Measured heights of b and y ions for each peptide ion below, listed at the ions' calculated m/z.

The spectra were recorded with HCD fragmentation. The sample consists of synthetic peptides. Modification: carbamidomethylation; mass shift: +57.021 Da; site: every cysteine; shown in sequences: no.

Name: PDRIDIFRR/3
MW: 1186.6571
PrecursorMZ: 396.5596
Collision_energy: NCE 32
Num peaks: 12
175.119 749 y1
213.087 50 b2
239.648 40 y3++
296.190 999 y4++
299.153 140 b5++
353.703 40 y5++
369.188 100 b3
410.245 160 y6++
478.288 80 y3
507.280 80 b8++
597.299 480 b5
710.383 50 b6